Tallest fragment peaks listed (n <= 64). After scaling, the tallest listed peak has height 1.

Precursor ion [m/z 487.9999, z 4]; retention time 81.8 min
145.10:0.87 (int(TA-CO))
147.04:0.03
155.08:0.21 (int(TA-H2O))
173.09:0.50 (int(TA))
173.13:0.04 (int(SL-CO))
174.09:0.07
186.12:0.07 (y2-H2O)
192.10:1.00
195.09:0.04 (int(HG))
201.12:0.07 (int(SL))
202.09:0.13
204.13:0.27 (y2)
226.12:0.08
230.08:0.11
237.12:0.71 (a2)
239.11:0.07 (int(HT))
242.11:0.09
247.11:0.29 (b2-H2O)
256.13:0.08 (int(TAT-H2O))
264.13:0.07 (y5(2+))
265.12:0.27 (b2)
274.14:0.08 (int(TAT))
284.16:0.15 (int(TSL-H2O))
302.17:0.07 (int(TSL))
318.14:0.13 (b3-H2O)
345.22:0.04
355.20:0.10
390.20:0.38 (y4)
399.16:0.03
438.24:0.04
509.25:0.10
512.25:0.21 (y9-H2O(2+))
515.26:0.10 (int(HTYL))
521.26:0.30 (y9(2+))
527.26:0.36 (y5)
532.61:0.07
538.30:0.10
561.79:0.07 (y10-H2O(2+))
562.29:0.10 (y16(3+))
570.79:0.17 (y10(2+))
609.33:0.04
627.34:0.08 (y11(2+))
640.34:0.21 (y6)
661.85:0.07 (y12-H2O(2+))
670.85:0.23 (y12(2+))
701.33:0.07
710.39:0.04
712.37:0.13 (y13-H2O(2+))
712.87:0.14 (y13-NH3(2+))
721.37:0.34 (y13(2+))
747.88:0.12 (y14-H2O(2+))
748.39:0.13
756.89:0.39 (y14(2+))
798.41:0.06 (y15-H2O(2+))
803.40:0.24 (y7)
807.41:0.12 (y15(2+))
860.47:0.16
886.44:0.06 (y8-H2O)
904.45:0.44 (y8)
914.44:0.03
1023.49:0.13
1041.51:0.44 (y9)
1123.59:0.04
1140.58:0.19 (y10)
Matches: {"YTATATSLVHTYLHGEGK": "99%"}
PTMs: none
Mass error: +0.7 ppm
Protein match: Elongation factor Ts (tsf, P61331)
Taxon: Bdellovibrio bacteriovorus
Order taken from the database: Y1-T2, G15-E16, G17-K18

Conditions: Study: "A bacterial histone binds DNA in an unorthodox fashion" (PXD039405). Sample details: organism: Bdellovibrio bacteriovorus; material: cells; extract: whole cell extract; method: Q Exactive, HCD, 120 min gradient. Peptides were produced with trypsin as the protease. Fragmentation was done with HCD.